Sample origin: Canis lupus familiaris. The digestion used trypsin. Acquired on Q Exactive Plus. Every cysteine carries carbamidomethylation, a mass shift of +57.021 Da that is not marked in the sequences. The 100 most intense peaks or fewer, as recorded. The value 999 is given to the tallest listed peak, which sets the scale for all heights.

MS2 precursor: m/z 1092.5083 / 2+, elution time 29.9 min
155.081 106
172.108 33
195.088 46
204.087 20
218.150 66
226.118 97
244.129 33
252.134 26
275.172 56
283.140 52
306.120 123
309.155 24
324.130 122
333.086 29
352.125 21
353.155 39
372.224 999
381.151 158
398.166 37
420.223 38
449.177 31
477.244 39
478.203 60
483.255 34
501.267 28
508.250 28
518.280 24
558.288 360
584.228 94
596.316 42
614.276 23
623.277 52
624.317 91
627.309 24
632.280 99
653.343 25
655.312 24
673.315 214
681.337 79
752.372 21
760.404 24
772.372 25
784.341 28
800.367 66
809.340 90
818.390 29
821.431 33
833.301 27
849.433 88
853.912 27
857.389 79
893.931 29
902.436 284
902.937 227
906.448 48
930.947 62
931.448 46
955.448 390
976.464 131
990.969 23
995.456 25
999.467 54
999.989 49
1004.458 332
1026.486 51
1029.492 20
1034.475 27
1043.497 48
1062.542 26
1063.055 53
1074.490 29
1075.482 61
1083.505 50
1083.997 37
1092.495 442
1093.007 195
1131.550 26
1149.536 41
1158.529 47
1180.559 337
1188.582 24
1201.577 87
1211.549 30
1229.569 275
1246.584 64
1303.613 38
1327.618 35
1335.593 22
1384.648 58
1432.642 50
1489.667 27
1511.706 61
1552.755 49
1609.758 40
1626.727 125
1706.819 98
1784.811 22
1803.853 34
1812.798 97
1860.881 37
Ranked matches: {"GEHGPPGPAGFPGAPGQN(deam)GEPGAK": "high"}
Modifications: deamidation on N18 | Formula: C95H138N28O32 | Theoretical neutral mass: 2183.0032 Da | Precursor mass error: -0.5 ppm | Cleavages seen: 17 of 23 | Protein match: Collagen type III alpha 1 chain (COL3A1, A0A8C0MYN9) | Residues: 801-824 | Organism: Canis lupus | Precursor neutral mass: 2183.002 Da | Residues whose order the peaks leave open: G1-H3, P8-A9, P15-Q17, A23-K24
Peaks accounted for:
155.081  int. GP
195.088  int. HG
218.150  y2
226.118  int. GPA
252.134  int. GPP
275.172  y3
283.140  int. PGQ
306.120  b3-H2O
309.155  int. GPPG
324.130  b3
353.155  a4
372.224  y4
381.151  b4
398.166  int. PGQN(deam)
420.223  int. PPGPA
477.244  int. PPGPAG
478.203  b5
483.255  y5-H2O
501.267  y5
508.250  int. PGAPGQ
558.288  y6
584.228  int. PGQN(deam)GE
632.280  b7
673.315  y7
772.372  a9
784.341  y8-NH3
800.367  b9
853.912  y19 2+
857.389  b10
893.931  y20-NH3 2+
902.436  y20 2+
902.937  y20 2+ 13C
930.947  y21 2+
931.448  y21 2+ 13C
955.448  y10
976.464  a11
990.969  y22-NH3 2+
1004.458  b11
1026.486  y11
1083.505  y12
1158.529  b13
1180.559  y13
1201.577  a14
1211.549  b14-H2O
1229.569  b14
1327.618  y14
1384.648  y15
1511.706  b17
1609.758  y18
1626.727  b18
1706.819  y19
1803.853  y20
1812.798  b20
1860.881  y21